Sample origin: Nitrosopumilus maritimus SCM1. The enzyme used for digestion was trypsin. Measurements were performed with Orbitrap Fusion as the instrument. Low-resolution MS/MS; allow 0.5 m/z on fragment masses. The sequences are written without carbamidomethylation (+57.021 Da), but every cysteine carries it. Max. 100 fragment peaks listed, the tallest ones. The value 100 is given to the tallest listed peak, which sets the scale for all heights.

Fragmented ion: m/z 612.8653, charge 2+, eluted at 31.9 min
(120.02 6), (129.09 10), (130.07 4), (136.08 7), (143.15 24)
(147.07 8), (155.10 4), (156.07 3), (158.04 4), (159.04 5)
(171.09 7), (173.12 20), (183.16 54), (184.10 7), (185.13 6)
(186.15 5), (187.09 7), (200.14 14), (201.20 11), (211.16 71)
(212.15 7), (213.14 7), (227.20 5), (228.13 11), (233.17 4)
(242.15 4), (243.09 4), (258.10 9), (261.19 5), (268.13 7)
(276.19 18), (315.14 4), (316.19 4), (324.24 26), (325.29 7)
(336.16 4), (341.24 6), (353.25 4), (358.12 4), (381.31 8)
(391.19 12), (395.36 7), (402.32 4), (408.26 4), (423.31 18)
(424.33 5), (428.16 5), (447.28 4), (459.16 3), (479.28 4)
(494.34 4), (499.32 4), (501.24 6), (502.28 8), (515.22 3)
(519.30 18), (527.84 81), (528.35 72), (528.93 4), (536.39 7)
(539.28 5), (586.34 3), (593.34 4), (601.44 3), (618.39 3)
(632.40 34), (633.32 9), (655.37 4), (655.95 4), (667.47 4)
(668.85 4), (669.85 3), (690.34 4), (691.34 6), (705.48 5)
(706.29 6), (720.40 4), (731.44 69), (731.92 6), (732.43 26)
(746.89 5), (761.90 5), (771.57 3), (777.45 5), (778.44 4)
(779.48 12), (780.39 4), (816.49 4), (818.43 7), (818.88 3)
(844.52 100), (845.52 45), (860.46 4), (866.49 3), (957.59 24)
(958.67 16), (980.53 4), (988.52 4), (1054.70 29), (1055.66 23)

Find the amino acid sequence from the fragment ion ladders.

The neutral mass of the precursor (m/z 612.8653, 2+) is 1223.716 Da.

y series from the C-terminal end, starting value H2O + H+ (19.018):
y1 147.07: +128.05 = K/Q
y2 276.19: +129.12 = E
y3 391.19: +115.00 = D
y4 519.30: +128.11 = K/Q
y5 632.40: +113.10 = L/I
y6 731.44: +99.04 = V
y7 844.52: +113.08 = L/I
y8 957.59: +113.07 = L/I
y9 1054.70: +97.11 = P
MH+ - last y ion: 170.02 = maybe A + V, or G + L/I; order not shown

Starting from a proton (1.007), the b series reads from the N-terminus:
b2 171.09: +170.08 = maybe A + V, or G + L/I; order not shown
b3 268.13: +97.04 = P
b4 381.31: +113.18 = L/I
b5 494.34: +113.03 = L/I

Partial sequence: {170.08}PLLVL(K/Q)DE(K/Q). Any L could be I.

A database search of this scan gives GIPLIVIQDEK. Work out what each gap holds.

The gap of 170.08 is GI, calculated 170.106.
Whole peptide: calculated 1223.713 Da, measured 1223.716.

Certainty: near certain
Assignments: {"y1-H2O": 129.09, "a2": 143.15, "y1": 147.07, "b2": 171.09, "y2-H2O": 258.10, "b3": 268.13, "y2": 276.19, "a4": 353.25, "b4": 381.31, "y3": 391.19, "b5": 494.34, "y4-H2O": 501.24, "y4-NH3": 502.28, "y4": 519.30, "y9++": 527.84, "y5": 632.40, "y5 iso1": 633.32, "y6": 731.44, "b8-H2O": 816.49, "y7": 844.52, "y7 iso1": 845.52, "y8": 957.59, "y8 iso1": 958.67, "y9": 1054.70, "y9 iso1": 1055.66}